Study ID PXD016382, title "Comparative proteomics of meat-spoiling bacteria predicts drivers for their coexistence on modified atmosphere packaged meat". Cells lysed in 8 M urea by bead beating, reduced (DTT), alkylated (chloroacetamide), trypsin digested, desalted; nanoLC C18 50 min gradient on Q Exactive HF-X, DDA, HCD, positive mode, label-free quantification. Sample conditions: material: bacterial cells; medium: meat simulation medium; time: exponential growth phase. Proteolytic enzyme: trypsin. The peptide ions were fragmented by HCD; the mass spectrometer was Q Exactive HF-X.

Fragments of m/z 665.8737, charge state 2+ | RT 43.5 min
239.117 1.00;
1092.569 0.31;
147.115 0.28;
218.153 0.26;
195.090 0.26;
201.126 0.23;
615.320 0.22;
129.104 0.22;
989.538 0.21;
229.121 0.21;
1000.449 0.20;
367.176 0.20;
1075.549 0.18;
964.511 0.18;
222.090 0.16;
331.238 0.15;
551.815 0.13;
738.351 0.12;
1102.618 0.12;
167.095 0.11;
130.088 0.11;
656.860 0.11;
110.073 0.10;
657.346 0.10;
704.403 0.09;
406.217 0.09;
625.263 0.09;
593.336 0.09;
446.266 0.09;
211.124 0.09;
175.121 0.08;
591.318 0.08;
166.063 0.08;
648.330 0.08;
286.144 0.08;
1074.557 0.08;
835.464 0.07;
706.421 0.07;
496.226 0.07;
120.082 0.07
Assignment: EVIGDILSNDKK
Probability correct: 0.90
Runners-up: n/a
Molecular formula: C57H99N15O21
Precursor mass error: +14.2 ppm
Bond coverage: 5 of 11
Observed mass: 1329.733 Da
Residues whose order the peaks leave open: E1-V2, G4-I6, S8-K11
Matched peaks:
239.117 1.00 "unassigned";
1092.569 0.31 "unassigned";
147.115 0.28 "y1";
218.153 0.26 "unassigned";
195.090 0.26 "unassigned";
201.126 0.23 "a2";
615.320 0.22 "unassigned";
129.104 0.22 "y1-H2O";
989.538 0.21 "y9";
229.121 0.21 "b2";
1000.449 0.20 "unassigned";
367.176 0.20 "unassigned";
1075.549 0.18 "unassigned";
964.511 0.18 "unassigned";
222.090 0.16 "unassigned";
331.238 0.15 "unassigned";
551.815 0.13 "y10²⁺";
738.351 0.12 "unassigned";
1102.618 0.12 "y10";
167.095 0.11 "unassigned";
130.088 0.11 "y1-NH3";
656.860 0.11 "unassigned";
110.073 0.10 "unassigned";
657.346 0.10 "unassigned";
704.403 0.09 "y6";
406.217 0.09 "unassigned";
625.263 0.09 "unassigned";
593.336 0.09 "unassigned";
446.266 0.09 "unassigned";
211.124 0.09 "unassigned";
175.121 0.08 "unassigned";
591.318 0.08 "y5";
166.063 0.08 "unassigned";
648.330 0.08 "unassigned";
286.144 0.08 "IGD internal";
1074.557 0.08 "unassigned";
835.464 0.07 "unassigned";
706.421 0.07 "unassigned";
496.226 0.07 "unassigned";
120.082 0.07 "unassigned"
Likely co-fragmented peptide: THQEEIFDIAK, charge 2, m/z 665.84; its peaks: y2 (218.153) | b2 (239.117) | y3 (331.238) | b3 (367.176) | y4 (446.266) | y5 (593.336) | b5 (625.263) | y6 (706.421) | b6 (738.351) | y7 (835.464) | y8 (964.511) | b8 (1000.449) | y9 (1092.569)